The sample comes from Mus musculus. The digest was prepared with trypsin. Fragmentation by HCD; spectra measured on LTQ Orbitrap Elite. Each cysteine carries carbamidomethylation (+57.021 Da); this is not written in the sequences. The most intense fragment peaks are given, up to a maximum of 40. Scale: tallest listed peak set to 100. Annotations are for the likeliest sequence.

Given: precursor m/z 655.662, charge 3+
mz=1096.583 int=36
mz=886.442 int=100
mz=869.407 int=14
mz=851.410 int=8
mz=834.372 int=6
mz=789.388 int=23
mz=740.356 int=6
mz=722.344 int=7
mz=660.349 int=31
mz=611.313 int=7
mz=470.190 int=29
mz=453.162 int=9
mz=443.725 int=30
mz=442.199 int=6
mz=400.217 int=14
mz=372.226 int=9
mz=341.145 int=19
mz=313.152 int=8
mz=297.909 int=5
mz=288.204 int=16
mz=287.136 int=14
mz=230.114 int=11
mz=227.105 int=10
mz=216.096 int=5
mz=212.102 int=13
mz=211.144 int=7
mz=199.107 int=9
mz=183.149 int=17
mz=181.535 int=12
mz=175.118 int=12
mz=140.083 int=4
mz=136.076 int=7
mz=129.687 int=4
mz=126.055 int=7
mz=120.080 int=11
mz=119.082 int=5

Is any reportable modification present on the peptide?
No, there is none to report.

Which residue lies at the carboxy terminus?
Residue: arginine (R).

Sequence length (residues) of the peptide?
It has 17 residues.

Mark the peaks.
y1 at 175.12 | y2 at 288.20 | y5 at 660.35 | y6 at 789.39 | y7 at 886.44 | y7^2 at 443.73 | y9 at 1096.58 | b2 at 230.11 | b3 at 287.14 | b4 at 400.22 | b6 at 611.31 | b7 at 740.36 | b8 at 869.41 | b2-18 at 212.10 | b7-18 at 722.34 | a4 at 372.23 | internal-LP-28 at 183.15 | internal-EP-28 at 199.11 | internal-LP at 211.14 | internal-EP at 227.11 | internal-PNE at 341.15 | internal-PNEE at 470.19

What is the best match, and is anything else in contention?
TQGLPNEEPLPEGWEIR, almost certain, 99%

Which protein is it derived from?
NEDD4-like E3 ubiquitin-protein ligase WWP1 (Wwp1, Q8BZZ3), residues 485 to 501.

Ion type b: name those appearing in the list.
b2, b3, b4, b6, b7 and b8.

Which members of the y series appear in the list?
y1, y2, y5, y6, y7 and y9.